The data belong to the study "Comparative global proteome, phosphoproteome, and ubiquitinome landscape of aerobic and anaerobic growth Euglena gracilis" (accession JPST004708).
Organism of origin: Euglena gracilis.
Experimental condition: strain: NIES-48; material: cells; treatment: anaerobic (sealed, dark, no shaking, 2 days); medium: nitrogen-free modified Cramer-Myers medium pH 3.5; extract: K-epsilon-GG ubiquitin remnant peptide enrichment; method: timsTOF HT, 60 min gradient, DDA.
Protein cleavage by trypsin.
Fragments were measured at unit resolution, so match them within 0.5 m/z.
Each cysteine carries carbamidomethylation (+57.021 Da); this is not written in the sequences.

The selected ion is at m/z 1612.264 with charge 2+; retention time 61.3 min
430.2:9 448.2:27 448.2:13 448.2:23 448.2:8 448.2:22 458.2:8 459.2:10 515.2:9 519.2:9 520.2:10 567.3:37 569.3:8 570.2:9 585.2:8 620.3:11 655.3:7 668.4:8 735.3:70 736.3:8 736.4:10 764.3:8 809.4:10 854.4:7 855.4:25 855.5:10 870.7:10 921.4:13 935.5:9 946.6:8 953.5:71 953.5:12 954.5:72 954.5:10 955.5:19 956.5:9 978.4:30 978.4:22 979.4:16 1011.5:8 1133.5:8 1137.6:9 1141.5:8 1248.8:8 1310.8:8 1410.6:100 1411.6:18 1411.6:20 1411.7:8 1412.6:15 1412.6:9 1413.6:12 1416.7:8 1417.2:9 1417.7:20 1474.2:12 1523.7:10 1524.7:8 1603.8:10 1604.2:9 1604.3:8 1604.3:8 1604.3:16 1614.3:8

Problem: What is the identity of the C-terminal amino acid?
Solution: Aspartate (D).

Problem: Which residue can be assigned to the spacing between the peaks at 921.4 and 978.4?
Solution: The gap equals 57.0 and corresponds to glycine (G), which has a residue mass of 57.0.

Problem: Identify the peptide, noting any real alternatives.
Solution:
1) WLGPLTGEVPSYLTGELPGDYGWDTAGLGSD - 98%

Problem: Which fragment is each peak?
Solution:
430.2	y5-H2O+
448.2	y5+
519.2	y6+
567.3	b5+
620.3	y7+
668.4	b6+
735.3	y8+
736.3	y8+ M+1
854.4	b8+
921.4	y9+
935.5	b9-H2O+
953.5	b9+
978.4	y10+
1137.6	b11+
1141.5	y11+
1410.6	y14+
1411.6	y14+ M+1
1523.7	y15+
1524.7	y15+ M+1

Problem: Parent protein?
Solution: Light harvesting chlorophyll a /b binding protein of PSII (LHCPII, Q39725), residues 142 to 172; the same sequence is also encoded elsewhere (other genes: 3).